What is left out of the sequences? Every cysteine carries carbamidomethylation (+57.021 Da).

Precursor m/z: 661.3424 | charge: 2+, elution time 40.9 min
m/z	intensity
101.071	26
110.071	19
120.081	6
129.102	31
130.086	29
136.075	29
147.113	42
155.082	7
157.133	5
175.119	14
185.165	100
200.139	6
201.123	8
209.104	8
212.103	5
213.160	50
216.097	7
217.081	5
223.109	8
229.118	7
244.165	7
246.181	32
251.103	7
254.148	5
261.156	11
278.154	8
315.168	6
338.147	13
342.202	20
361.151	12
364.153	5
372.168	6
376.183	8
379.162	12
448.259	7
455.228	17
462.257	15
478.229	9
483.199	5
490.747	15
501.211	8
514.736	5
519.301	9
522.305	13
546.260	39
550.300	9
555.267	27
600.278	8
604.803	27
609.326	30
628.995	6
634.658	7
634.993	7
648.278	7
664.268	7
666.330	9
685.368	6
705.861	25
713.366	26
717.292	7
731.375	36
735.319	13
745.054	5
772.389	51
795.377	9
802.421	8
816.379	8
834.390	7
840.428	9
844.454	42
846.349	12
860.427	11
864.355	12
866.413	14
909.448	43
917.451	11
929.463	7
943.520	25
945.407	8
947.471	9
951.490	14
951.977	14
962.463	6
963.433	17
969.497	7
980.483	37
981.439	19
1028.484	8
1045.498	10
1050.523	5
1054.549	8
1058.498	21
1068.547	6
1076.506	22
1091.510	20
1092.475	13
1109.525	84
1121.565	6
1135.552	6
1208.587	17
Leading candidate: IVEAHYFSEVK
ID confidence: confident, 99%
Modified residues: none | Formula: C62H92N14O18 | Monoisotopic mass: 1320.6714 Da | Precursor error: -0.9 ppm | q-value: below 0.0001 | Organism: Toxoplasma gondii | Residues whose order the peaks leave open: none
Peak labels:
m/z 110.071: imm. H
m/z 120.081: imm. F
m/z 129.102: y1-H2O
m/z 130.086: y1-NH3
m/z 136.075: imm. Y
m/z 147.113: y1
m/z 185.165: a2
m/z 201.123: int. VE-CO
m/z 209.104: int. AH
m/z 213.160: b2
m/z 217.081: int. SE
m/z 229.118: int. VE
m/z 246.181: y2
m/z 338.147: int. EAH
m/z 342.202: b3
m/z 364.153: int. FSE
m/z 372.168: int. AHY
m/z 455.228: y7^2
m/z 462.257: y4
m/z 490.747: y8^2
m/z 501.211: int. EAHY
m/z 522.305: a5
m/z 546.260: y9-H2O^2
m/z 550.300: b5
m/z 555.267: y9^2
m/z 604.803: y10^2
m/z 609.326: y5
m/z 685.368: a6
m/z 713.366: b6
m/z 772.389: y6
m/z 860.427: b7
m/z 909.448: y7
m/z 947.471: b8
m/z 980.483: y8
m/z 1058.498: b9-H2O
m/z 1076.506: b9
m/z 1091.510: y9-H2O
m/z 1109.525: y9
m/z 1208.587: y10
Probable second peptide in the scan: LVQDAEM(ox)AGIMK/2 at m/z 661.33, with y2 278.154, y4 448.259, y6 666.330, y7 795.377, y8 866.413, y9 981.439

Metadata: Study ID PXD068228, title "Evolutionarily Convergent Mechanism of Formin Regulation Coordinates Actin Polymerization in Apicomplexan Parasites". The analysed material came from Toxoplasma gondii ME49. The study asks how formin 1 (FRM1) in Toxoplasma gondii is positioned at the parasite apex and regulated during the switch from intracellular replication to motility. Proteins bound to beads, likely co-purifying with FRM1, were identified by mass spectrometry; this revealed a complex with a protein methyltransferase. Conditions of this sample: strain: ME49; extract: in-gel tryptic digest. Proteolysis: trypsin. Which instrument? Orbitrap Eclipse.